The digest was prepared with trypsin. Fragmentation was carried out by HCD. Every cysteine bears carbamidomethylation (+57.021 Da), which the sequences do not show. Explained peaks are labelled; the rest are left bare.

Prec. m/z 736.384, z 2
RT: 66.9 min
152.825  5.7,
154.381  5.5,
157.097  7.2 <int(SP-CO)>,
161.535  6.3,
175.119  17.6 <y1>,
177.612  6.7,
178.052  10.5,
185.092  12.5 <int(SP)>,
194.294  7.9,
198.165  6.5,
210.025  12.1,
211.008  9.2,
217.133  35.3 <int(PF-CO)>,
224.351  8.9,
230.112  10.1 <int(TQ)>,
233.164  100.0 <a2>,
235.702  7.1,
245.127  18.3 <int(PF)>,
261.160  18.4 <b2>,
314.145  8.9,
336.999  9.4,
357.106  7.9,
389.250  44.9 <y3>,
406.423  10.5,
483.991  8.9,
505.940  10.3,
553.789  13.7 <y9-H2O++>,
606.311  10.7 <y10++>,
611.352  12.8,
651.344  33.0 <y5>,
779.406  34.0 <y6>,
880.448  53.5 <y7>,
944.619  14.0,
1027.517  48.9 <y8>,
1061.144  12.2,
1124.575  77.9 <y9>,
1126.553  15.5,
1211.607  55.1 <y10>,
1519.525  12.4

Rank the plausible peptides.
  FISPFTQFN[+0.9840]ITR | 99%

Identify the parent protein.
Heparan-sulfate 6-O-sulfotransferase 3 (HS6ST3, Q8IZP7), residues 372 to 383.

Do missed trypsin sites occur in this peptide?
Missed cleavages: none.